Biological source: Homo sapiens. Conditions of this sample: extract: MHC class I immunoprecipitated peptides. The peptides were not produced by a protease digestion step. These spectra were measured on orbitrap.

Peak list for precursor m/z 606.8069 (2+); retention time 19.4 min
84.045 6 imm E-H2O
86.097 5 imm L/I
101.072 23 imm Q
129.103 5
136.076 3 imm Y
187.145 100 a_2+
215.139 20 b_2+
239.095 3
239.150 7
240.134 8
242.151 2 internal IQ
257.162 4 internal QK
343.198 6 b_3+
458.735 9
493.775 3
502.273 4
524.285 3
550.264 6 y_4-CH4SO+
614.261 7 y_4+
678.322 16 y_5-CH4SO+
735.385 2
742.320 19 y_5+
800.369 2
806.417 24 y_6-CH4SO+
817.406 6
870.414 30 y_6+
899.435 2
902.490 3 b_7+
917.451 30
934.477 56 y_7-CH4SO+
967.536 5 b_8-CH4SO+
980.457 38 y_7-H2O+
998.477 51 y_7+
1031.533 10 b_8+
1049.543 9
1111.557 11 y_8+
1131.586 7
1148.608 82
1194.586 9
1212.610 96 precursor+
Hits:
#1 TIQKQRM[Oxidation]EY, confident, 99%
Modified residues: oxidation on M7
Molecular formula: C51H85N15O17S
Precursor mass error: +2.0 ppm
Matched intensity: 74%
Bond coverage: 7 of 8
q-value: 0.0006
Protein match: Epidermal growth factor receptor kinase substrate 8 (EPS8, Q12929)
Protein positions: 605-613
Neutral mass: 1211.599 Da
Order not shown by the fragments: R6-M7